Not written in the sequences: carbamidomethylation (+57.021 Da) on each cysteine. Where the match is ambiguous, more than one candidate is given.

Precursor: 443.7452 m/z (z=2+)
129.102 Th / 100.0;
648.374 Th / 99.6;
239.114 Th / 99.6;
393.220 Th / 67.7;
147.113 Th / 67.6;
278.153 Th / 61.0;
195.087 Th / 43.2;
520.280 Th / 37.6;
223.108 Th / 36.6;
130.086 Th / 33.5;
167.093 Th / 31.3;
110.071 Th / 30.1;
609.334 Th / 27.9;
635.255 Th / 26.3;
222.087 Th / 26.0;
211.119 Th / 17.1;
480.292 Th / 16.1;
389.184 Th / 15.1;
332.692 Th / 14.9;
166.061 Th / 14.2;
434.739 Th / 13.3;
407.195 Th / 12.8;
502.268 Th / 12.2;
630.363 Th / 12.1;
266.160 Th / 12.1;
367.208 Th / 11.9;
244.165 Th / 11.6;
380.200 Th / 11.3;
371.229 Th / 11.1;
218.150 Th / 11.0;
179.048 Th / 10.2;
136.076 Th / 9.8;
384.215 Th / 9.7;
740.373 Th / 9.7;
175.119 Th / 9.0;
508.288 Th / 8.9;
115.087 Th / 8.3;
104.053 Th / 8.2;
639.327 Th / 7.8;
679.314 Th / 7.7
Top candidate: THKLEMK, probability 0.99
Modifications: none
Chemical formula: C38H67N11O11S
Mass error: +1.8 ppm
Matched intensity: 74%
Backbone bonds with an ion: 6 of 6
Protein: Titin (TTN, Q8WZ42)
Residues: 12554-12560
Species: Homo sapiens
Measured neutral mass: 885.476 Da
Annotation:
129.102 Th / 100.0 <y1-H2O>;
648.374 Th / 99.6 <y5>;
239.114 Th / 99.6 <b2>;
393.220 Th / 67.7 <y6^2>;
147.113 Th / 67.6 <y1>;
278.153 Th / 61.0 <y2>;
195.087 Th / 43.2 <unassigned>;
520.280 Th / 37.6 <y4>;
223.108 Th / 36.6 <unassigned>;
130.086 Th / 33.5 <y1-NH3>;
167.093 Th / 31.3 <unassigned>;
110.071 Th / 30.1 <imm(H)>;
609.334 Th / 27.9 <b5>;
635.255 Th / 26.3 <unassigned>;
222.087 Th / 26.0 <unassigned>;
211.119 Th / 17.1 <a2>;
480.292 Th / 16.1 <b4>;
389.184 Th / 15.1 <y3-H2O>;
332.692 Th / 14.9 <unassigned>;
166.061 Th / 14.2 <unassigned>;
434.739 Th / 13.3 <precursor-H2O^2>;
407.195 Th / 12.8 <y3>;
502.268 Th / 12.2 <y4-H2O>;
630.363 Th / 12.1 <y5-H2O>;
266.160 Th / 12.1 <int HK>;
367.208 Th / 11.9 <b3>;
244.165 Th / 11.6 <unassigned>;
380.200 Th / 11.3 <unassigned>;
371.229 Th / 11.1 <int KLE>;
218.150 Th / 11.0 <unassigned>;
179.048 Th / 10.2 <unassigned>;
136.076 Th / 9.8 <unassigned>;
384.215 Th / 9.7 <y6-H2O^2>;
740.373 Th / 9.7 <b6>;
175.119 Th / 9.0 <unassigned>;
508.288 Th / 8.9 <int HKLE>;
115.087 Th / 8.3 <unassigned>;
104.053 Th / 8.2 <imm(M)>;
639.327 Th / 7.8 <unassigned>;
679.314 Th / 7.7 <unassigned>

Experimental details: The sample is from Homo sapiens. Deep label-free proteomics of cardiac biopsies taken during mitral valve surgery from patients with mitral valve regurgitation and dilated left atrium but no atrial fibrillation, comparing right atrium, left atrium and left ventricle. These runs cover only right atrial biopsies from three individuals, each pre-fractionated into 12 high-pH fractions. Conditions of this sample: material: right atrium biopsy; clinical group: mitral valve regurgitation; fraction: 7. Digestion was done with trypsin. Spectra were recorded on Q Exactive using HCD fragmentation.